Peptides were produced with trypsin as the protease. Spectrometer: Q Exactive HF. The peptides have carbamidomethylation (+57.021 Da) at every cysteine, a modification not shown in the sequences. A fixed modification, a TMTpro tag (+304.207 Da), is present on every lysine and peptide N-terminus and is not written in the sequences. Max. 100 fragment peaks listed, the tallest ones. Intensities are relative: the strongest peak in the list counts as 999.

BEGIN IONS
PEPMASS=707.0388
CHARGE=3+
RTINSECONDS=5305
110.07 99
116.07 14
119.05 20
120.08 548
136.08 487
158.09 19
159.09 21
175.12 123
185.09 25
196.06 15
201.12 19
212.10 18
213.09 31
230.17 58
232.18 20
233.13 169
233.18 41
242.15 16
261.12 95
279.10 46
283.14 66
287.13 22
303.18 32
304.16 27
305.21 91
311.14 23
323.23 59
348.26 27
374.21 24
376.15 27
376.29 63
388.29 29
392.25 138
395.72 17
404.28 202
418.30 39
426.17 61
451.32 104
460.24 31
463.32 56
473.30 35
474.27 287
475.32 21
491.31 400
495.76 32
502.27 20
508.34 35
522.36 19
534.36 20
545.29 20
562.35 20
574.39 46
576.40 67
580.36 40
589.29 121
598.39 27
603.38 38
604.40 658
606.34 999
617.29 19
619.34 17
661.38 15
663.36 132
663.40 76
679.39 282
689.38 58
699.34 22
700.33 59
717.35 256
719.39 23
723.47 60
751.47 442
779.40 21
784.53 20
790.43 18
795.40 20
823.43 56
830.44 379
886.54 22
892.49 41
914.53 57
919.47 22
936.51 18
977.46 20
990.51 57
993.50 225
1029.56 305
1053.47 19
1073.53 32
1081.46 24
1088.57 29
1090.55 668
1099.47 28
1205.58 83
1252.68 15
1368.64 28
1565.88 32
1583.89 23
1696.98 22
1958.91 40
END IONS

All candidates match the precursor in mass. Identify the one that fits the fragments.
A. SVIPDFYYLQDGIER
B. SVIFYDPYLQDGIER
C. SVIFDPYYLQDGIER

B fits best. Matched b and y ions by option: 10 for A, 16 for B and 12 for C.

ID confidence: 99%
Assignments: 120.08 imm F, 136.08 imm Y, 158.09 y1-NH3, 175.12 y1, 185.09 internal-DP-CO, 213.09 internal-DP, 233.13 internal-PY-CO, 242.15 internal-LQ, 261.12 internal-PY, 279.10 internal-YD, 283.14 internal-FY-CO, 287.13 y2-NH3, 304.16 y2, 305.21 whole tag, 311.14 internal-FY, 374.21 internal-PYL, 376.15 internal-YDP, 392.25 b1, 426.17 internal-FYD, 463.32 a2, 473.30 b2-H2O, 474.27 y4, 491.31 b2, 502.27 internal-PYLQ, 576.40 a3, 589.29 y5, 604.40 b3, 617.29 internal-PYLQD, 699.34 y6-H2O, 700.33 y6-NH3, 717.35 y6, 723.47 a4, 751.47 b4, 830.44 y7, 886.54 a5, 914.53 b5, 993.50 y8, 1029.56 b6, 1073.53 y9-NH3, 1090.55 y9, 1205.58 y10, 1368.64 y11